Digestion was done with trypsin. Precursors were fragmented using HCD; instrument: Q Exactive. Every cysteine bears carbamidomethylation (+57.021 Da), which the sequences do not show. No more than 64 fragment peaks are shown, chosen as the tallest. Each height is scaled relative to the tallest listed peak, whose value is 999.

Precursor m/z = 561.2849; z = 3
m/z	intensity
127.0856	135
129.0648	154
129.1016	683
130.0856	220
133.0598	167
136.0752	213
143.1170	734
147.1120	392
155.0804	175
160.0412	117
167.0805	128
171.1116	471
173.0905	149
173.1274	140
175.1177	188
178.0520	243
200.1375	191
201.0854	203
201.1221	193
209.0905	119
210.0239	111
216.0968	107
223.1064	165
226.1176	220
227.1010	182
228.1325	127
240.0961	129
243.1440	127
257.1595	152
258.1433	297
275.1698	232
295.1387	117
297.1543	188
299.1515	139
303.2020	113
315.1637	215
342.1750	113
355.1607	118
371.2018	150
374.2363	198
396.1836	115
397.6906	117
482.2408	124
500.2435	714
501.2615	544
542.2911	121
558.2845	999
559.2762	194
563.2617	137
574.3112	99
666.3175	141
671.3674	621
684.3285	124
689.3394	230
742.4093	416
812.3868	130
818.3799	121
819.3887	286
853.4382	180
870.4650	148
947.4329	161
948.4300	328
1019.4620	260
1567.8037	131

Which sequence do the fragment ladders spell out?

Charge 3+ and m/z 561.2849 put the neutral mass of the precursor at 1680.833 Da.

Here is the y series, read from the C-terminus and starting from water plus a proton (19.018):
y1 147.1120: +128.0942 = K
y2 275.1698: +128.0578 = Q
y4 501.2615: +226.0917 = tentatively E + P, order unknown
y5 558.2845: +57.0230 = G
y6 671.3674: +113.0829 = L/I
y7 742.4093: +71.0419 = A
y8 870.4650: +128.0557 = Q
y ion 1567.8037: +697.3387 = an unresolved gap
Final y -> MH+: 114.04 = N

b series, read from the N-terminus, starting from a proton (1.007):
b2 243.1440: +242.1367 = tentatively E + L/I, or K + N, order unknown
b ion 371.2018: +128.0578 = tentatively Q, or A + G, order unknown
b ion 500.2435: +129.0417 = E
b ion 684.3285: +184.0850 = tentatively P + S, order unknown
b ion 812.3868: +128.0583 = Q

The complement of y 1567.8037 lies 128.10 from b 243.1440: K

These singly charged ions give only part of the sequence: NK[128.0578]E[184.0850]QQALG[226.0917]QK. Leu and Ile weigh the same, so both are written L.

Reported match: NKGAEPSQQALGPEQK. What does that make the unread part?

128.0578 = GA (calculated 128.059)
184.0850 = PS (calculated 184.085)
226.0917 = PE (calculated 226.095)
The whole peptide comes to 1680.843 Da, against 1680.833 measured.

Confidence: 0.99
Assignments: 558.2845 y5+; 143.1170 LG-CO internal; 500.2435 b5+; 129.1016 y1-H2O+; 671.3674 y6+; 501.2615 y4+; 171.1116 LG internal; 742.4093 y7+; 147.1120 y1+; 258.1433 y2-NH3+; 275.1698 y2+; 226.1176 b2-NH3+; 130.0856 y1-NH3+; 201.0854 AE internal; 227.1010 EP internal; 853.4382 y8-NH3+; 155.0804 GP internal; 129.0648 GA internal; 257.1595 y2-H2O+; 371.2018 b4+; 173.0905 AE-CO internal; 870.4650 y8+; 666.3175 b7-H2O+; 299.1515 b6++; 127.0856 GP-CO internal; 1567.8037 y15+; 812.3868 b8+; 243.1440 b2+; 684.3285 b7+; 209.0905 EP-H2O internal; 355.1607 PEQ internal; 397.6906 b8-H2O++; 216.0968 SQ internal